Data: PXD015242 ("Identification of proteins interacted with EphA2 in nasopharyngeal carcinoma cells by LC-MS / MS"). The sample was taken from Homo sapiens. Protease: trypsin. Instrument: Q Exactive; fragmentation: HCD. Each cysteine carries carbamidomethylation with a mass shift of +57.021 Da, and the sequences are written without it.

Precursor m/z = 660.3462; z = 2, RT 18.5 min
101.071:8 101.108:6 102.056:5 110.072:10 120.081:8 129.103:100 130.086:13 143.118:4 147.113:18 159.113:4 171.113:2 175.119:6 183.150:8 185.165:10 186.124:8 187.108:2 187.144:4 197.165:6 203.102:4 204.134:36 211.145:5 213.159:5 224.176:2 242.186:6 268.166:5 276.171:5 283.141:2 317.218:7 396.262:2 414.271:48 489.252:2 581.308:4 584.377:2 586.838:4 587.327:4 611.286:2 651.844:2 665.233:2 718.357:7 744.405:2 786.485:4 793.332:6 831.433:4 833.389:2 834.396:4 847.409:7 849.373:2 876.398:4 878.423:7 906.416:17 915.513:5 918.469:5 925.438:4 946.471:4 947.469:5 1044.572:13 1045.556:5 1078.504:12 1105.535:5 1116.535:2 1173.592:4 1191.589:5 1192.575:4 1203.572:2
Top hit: KLCSSCGLPLGK
ID confidence: 99%
Intensity explained: 62%
From protein: LIM and calponin homology domains-containing protein 1 (LIMCH1, Q9UPQ0)
Position in protein: 1011-1022
Order not shown by the fragments: none
Fragment assignments: y1 = 147.113, y2 = 204.134, y3 = 317.218, y4 = 414.271, y6 = 584.377, y7 = 744.405, y8 = 831.433, y9 = 918.469, y10 = 1078.504, y11 = 1191.589, b2 = 242.186, b4 = 489.252, b7 = 793.332, b8 = 906.416, b11 = 1173.592, y1-H2O = 129.103, y1-NH3 = 130.086, y2-H2O = 186.124, y2-NH3 = 187.108, y4-H2O = 396.262, b2-H2O = 224.176, a1 = 101.108, a8 = 878.423, internal-GLP = 268.166